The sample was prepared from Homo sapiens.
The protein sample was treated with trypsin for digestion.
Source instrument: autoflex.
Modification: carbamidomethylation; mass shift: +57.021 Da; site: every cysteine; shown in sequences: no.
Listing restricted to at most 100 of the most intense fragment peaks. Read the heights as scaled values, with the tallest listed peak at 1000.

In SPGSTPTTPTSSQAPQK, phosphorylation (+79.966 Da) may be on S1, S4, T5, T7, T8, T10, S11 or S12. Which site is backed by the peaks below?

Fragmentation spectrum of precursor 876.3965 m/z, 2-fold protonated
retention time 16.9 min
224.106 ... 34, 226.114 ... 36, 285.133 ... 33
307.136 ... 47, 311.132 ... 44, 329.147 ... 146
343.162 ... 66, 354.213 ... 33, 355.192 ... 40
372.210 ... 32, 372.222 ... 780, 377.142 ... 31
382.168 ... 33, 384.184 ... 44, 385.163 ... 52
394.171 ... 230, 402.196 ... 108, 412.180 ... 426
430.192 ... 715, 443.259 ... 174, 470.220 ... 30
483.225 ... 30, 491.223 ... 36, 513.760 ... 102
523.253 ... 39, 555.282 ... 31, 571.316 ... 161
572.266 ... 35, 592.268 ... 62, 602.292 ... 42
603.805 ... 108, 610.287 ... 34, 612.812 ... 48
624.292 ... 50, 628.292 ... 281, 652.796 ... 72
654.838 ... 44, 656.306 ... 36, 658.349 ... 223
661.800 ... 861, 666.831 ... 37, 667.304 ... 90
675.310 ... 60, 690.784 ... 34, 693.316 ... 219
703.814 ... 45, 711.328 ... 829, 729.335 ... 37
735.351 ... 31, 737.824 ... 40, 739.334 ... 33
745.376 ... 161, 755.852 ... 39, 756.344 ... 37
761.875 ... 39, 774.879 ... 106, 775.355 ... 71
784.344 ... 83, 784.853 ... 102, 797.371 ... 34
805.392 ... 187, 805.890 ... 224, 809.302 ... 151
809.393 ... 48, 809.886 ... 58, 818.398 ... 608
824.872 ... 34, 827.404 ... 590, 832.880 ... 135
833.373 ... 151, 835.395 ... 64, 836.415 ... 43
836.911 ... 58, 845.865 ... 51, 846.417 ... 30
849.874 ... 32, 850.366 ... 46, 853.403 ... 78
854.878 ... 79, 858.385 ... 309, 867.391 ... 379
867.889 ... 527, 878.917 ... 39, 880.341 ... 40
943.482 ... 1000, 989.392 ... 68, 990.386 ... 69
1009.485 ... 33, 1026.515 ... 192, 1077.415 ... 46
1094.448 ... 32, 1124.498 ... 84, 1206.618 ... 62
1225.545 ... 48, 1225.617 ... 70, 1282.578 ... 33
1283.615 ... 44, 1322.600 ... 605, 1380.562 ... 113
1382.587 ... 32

Fits T8, not T7: b7 at 628.292 and y10 at 1124.498. b8 at 809.302, y8 at 846.417 and y9 at 943.482 can be explained by T8 but not by T10. T8, not T5, is consistent with b5 at 430.192, y12^2 at 661.800 and y12 at 1322.600. Site: T8. Peptide: SPGSTPTT[+79.9663]PTSSQAPQK.

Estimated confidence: very high
Peak labels: 224.106 (b3-H2O) | 311.132 (b4-H2O) | 329.147 (b4) | 343.162 (internal PGST) | 354.213 (y3-H2O) | 355.192 (y3-NH3) | 372.222 (y3) | 384.184 (internal SQAP) | 402.196 (a5) | 412.180 (b5-H2O) | 430.192 (b5) | 443.259 (y4) | 513.760 (y10-H3PO4^2) | 571.316 (y5) | 572.266 (internal PTSSQA) | 610.287 (b7-H2O) | 612.812 (y12-H3PO4^2) | 628.292 (b7) | 652.796 (y12-H2O^2) | 658.349 (y6) | 661.800 (y12^2) | 703.814 (y13-NH3^2) | 711.328 (b8-H3PO4) | 735.351 (y15-H3PO4^2) | 745.376 (y7) | 755.852 (y14^2) | 775.355 (y15-H2O^2) | 784.344 (y15^2) | 809.302 (b8) | 827.404 (parent-H3PO4^2) | 832.880 (y16^2) | 846.417 (y8) | 867.391 (parent-H2O^2) | 867.889 (parent-NH3^2) | 943.482 (y9) | 989.392 (b10-H2O) | 990.386 (b10-H2O M+1) | 1026.515 (y10-H3PO4) | 1094.448 (b11) | 1124.498 (y10) | 1225.545 (y11) | 1282.578 (b14-H3PO4) | 1322.600 (y12) | 1380.562 (b14)